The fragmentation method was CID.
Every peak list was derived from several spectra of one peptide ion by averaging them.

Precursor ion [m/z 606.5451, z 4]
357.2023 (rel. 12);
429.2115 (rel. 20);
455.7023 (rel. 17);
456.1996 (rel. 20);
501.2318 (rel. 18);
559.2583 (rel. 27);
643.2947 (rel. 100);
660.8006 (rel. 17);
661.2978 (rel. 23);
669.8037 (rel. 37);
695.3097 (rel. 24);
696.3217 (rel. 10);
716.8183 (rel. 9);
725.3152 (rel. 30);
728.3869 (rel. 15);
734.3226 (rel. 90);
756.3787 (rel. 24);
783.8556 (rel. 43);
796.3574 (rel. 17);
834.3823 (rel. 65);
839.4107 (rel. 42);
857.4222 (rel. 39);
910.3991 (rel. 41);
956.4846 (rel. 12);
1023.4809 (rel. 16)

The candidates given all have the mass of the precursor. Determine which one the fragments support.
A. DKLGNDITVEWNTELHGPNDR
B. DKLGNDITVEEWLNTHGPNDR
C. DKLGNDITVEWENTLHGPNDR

Option B.

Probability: 99%
Annotation: 643.2947 b6 | 734.3226 y12^2 | 834.3823 y14^2 | 783.8556 y13^2 | 839.4107 b8-H2O | 910.3991 y8 | 857.4222 b8 | 669.8037 y11^2 | 725.3152 y12-H2O^2 | 756.3787 b7 | 695.3097 y6 | 661.2978 y11-H2O^2 isotope | 429.2115 b8^2 | 456.1996 y8^2 isotope | 501.2318 y4 | 796.3574 y7 | 660.8006 y11-H2O^2 | 455.7023 y8^2 | 1023.4809 y9 | 728.3869 a7 | 956.4846 b9 | 696.3217 y6 isotope